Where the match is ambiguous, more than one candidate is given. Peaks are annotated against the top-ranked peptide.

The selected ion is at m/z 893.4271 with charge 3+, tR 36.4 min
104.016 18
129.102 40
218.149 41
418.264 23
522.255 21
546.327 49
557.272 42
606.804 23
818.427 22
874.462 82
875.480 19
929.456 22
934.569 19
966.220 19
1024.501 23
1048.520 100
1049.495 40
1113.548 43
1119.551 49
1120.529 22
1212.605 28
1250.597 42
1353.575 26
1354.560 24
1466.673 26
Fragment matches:
m/z 129.102: y1-H2O
m/z 218.149: y2
m/z 418.264: y4
m/z 546.327: y5
m/z 557.272: b11^2
m/z 606.804: b12^2
m/z 874.462: y9
m/z 1024.501: b10-H2O
m/z 1048.520: y10
m/z 1113.548: b11
m/z 1119.551: y11
m/z 1212.605: b12
m/z 1250.597: y12
m/z 1353.575: y13
m/z 1466.673: y14
Likeliest peptide: EIKGELADADAVLCMAC(pam)GDGVQTVAK [toss-up]
Measured neutral mass: 2677.259 Da

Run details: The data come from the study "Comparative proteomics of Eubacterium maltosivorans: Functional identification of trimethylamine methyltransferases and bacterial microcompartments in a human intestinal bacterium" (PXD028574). The sample under study is from Eubacterium maltosivorans. Cell pellets were sonicated, reduced (DTT), denatured (urea), alkylated (acrylamide), cleaned up by PAC on speedbeads, trypsin-digested overnight; peptides analysed by nanoLC-MS/MS on an Orbitrap Exploris 480. The proteins were cleaved with trypsin. The instrument in this experiment was Orbitrap Exploris 480; ions were fragmented by HCD.